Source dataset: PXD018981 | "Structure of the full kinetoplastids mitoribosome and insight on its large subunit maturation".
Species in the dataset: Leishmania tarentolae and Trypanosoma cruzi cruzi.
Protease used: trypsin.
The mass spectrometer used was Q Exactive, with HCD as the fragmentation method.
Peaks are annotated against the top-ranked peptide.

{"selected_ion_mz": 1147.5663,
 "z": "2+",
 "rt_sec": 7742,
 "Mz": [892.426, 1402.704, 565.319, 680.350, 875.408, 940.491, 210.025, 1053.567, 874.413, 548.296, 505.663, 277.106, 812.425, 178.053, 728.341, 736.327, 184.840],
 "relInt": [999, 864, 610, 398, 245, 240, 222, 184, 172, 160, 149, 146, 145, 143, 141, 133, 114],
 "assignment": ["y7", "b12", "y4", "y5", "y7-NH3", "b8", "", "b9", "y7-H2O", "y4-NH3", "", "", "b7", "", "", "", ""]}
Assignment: LADYLVHQLSFDPDDFRSR
Conf.: 90%
Mods: none
Formula: C103H152N28O32
Calculated monoisotopic mass: 2293.1127 Da
Precursor mass error: +2.3 ppm
Source protein: Uncharacterized protein (LtaPh_1405900, A0A640KBM2)
Residues: 294-312
Precursor neutral mass: 2293.118 Da
Stretches of unproven order: L1-H7, S10-D12, P13-D14, F16-R19